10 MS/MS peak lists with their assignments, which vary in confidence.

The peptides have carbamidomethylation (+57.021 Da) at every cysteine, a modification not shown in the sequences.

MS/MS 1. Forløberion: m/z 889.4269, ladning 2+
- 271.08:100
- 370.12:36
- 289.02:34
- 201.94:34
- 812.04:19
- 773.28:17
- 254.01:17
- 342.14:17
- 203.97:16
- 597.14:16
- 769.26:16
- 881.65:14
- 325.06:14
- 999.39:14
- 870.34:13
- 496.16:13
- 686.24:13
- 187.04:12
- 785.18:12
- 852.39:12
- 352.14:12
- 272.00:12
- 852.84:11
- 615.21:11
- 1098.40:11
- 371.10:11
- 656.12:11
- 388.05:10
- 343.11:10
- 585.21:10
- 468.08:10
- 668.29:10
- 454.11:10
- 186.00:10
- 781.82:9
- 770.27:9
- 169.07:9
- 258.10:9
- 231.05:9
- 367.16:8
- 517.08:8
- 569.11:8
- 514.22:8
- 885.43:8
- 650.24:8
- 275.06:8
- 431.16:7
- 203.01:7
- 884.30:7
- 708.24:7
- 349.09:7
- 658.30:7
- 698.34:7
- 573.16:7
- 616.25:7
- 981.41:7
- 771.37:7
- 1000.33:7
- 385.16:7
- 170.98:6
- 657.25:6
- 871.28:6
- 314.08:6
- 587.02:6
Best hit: SNSVPVSTETATTEVANA
Probability: 0.85
Monoisotopic mass: 1776.8378 Da
Species: Trichodesmium erythraeum
Peak identities: 186.00 [y2-H2O], 187.04 [y2-NH3], 201.94 [b2], 203.97 [y2], 258.10 [y3-NH3], 271.08 [b3-H2O], 275.06 [y3], 289.02 [b3], 370.12 [b4-H2O], 388.05 [b4], 468.08 [b5-NH3], 884.30 [b9-NH3]

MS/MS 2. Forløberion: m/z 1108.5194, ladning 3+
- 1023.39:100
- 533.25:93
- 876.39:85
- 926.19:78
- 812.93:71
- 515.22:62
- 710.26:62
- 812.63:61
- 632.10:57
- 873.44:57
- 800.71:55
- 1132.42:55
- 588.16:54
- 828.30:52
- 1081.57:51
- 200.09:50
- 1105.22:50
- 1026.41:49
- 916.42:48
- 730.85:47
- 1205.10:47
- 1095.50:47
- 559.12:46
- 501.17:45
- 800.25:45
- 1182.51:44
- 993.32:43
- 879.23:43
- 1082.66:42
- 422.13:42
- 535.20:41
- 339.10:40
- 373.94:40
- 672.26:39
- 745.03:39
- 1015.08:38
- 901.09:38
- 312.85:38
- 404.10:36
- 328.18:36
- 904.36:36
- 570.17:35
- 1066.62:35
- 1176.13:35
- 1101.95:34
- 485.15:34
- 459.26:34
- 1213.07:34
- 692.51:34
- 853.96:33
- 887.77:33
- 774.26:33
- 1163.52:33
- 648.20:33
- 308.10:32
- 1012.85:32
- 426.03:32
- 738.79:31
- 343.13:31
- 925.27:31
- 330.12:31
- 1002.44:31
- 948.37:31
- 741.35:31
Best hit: not identified

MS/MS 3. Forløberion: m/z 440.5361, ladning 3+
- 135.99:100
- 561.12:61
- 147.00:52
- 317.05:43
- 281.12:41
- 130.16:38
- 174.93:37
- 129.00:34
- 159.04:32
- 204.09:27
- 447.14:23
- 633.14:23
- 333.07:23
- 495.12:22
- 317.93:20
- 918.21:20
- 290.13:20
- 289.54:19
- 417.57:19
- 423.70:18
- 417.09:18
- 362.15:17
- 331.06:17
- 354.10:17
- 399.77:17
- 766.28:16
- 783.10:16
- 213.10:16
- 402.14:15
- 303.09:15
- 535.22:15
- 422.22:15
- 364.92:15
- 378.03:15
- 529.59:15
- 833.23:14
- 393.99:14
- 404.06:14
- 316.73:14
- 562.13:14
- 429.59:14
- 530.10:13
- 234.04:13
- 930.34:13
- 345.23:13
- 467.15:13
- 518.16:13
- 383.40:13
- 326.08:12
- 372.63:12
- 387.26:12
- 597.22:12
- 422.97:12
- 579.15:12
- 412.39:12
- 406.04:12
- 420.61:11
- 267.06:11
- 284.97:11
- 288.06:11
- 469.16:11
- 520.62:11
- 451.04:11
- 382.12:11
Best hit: no peptide assigned

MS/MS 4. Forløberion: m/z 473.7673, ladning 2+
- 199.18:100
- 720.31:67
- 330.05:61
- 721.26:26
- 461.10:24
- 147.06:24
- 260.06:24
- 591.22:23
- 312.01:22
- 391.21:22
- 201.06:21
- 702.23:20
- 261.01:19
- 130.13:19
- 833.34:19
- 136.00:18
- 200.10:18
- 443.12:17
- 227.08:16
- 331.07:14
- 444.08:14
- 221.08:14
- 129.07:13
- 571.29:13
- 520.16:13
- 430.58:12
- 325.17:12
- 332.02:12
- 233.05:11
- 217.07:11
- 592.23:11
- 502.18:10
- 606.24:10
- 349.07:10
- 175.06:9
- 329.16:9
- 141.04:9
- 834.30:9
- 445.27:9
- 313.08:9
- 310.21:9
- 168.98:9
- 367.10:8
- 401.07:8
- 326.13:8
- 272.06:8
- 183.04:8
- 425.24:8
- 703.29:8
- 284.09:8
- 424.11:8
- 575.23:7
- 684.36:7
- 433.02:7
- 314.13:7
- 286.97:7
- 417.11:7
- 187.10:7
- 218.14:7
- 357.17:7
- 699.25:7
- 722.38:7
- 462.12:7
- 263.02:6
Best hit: LIEAEMIK
Probability: 0.99
Monoisotopic mass: 945.5205 Da
Species: Trichodesmium erythraeum
Peak identities: 129.07 [y1-H2O], 147.06 [y1], 199.18 [a2], 227.08 [b2], 260.06 [y2], 391.21 [y3], 417.11 [y7^2], 502.18 [y4-H2O], 520.16 [y4], 591.22 [y5], 592.23 [y5 iso1], 702.23 [y6-H2O], 720.31 [y6], 721.26 [y6 iso1], 833.34 [y7], 834.30 [y7 iso1]

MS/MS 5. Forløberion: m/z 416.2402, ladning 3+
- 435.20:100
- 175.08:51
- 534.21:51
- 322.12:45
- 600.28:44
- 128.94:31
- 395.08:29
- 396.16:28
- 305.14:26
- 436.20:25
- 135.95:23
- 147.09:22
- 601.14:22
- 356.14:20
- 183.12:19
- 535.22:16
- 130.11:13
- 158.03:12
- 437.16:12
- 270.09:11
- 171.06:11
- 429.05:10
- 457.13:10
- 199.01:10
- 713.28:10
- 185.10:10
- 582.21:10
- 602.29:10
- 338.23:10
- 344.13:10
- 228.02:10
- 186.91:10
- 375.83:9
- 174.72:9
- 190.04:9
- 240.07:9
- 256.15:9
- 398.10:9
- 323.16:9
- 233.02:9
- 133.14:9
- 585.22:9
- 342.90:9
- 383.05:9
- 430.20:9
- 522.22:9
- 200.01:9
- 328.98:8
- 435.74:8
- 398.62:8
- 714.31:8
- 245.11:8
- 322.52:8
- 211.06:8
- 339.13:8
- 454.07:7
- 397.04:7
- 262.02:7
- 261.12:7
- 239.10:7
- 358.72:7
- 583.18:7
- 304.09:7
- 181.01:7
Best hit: unidentified

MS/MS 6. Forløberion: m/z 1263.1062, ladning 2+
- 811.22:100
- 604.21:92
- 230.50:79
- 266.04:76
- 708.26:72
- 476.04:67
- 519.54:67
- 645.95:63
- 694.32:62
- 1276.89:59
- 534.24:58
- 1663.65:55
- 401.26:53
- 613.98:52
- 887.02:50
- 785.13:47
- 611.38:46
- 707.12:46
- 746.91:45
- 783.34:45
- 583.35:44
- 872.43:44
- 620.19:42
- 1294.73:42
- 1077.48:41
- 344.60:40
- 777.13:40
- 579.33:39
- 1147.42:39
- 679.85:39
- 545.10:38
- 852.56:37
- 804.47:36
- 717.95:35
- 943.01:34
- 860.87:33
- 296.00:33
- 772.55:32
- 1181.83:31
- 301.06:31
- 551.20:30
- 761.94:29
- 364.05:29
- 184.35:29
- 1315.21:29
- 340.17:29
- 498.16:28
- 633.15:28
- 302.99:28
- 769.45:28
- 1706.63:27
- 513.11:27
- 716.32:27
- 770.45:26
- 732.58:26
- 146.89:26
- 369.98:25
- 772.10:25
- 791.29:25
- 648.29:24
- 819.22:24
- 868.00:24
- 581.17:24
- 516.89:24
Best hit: unidentified

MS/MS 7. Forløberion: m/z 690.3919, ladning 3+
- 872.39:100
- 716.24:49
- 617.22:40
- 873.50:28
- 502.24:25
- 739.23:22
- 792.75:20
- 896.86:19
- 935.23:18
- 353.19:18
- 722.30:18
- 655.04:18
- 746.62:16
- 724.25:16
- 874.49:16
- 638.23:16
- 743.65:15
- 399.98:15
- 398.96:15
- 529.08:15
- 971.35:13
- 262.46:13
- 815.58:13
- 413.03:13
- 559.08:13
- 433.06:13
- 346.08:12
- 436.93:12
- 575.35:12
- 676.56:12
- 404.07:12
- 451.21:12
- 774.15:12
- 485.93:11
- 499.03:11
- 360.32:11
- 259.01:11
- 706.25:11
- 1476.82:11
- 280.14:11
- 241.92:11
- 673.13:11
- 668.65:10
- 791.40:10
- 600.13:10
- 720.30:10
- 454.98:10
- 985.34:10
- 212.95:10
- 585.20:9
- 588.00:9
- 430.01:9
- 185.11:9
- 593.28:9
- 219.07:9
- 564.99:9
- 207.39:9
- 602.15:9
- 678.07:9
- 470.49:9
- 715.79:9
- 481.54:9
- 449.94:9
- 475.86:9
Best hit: unidentified

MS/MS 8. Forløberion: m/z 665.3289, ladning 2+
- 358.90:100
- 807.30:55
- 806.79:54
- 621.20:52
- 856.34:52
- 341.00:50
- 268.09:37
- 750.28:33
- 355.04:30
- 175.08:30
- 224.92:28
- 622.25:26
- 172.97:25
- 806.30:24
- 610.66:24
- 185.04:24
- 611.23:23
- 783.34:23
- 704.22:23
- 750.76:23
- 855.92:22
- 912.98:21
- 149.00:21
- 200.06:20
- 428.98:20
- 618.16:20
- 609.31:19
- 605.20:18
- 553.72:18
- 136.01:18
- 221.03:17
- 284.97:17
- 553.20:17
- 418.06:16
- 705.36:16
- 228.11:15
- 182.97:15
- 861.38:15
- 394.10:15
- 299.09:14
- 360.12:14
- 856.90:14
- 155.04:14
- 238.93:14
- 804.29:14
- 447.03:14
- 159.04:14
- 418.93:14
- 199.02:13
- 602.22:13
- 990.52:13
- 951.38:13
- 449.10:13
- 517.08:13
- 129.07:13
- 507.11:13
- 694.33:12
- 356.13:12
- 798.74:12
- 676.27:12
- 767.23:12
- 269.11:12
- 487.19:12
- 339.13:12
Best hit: not identified

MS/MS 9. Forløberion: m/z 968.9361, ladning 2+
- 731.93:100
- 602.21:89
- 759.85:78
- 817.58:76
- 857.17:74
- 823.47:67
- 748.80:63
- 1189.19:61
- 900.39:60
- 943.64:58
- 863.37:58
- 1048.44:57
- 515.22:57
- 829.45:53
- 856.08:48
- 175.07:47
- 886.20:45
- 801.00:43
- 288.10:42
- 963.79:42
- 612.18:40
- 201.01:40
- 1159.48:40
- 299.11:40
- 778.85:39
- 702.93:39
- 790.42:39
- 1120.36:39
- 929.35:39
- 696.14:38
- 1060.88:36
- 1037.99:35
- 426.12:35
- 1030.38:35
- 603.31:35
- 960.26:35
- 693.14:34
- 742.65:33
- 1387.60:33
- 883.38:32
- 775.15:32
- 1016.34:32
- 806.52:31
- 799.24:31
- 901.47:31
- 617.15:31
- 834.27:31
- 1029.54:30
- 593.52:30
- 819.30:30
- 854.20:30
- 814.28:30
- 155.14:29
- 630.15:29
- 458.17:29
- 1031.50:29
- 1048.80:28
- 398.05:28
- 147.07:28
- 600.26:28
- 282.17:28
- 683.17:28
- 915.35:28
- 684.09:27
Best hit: not identified

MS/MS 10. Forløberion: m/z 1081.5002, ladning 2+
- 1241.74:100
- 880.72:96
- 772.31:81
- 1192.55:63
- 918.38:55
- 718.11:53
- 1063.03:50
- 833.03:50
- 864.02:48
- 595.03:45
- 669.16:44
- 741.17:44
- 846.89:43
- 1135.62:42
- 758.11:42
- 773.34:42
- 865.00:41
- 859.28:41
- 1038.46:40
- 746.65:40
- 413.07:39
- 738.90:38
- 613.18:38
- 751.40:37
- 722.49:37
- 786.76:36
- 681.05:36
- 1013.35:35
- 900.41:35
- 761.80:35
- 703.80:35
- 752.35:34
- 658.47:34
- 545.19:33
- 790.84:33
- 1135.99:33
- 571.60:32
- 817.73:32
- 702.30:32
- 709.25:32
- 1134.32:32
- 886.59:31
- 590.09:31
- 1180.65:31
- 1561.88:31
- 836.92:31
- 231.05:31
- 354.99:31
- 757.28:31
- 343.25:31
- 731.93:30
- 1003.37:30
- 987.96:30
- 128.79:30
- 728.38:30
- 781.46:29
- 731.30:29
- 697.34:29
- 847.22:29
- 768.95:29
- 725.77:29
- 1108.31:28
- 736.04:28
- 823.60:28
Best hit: unassigned

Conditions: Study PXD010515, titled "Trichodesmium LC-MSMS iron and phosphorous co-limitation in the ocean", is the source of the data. Biological source: Trichodesmium erythraeum IMS101. Sample conditions: strain: IMS101. The digest was prepared with trypsin. Mass spectrometer used: Orbitrap Fusion. Fragment tolerance: 0.5 m/z.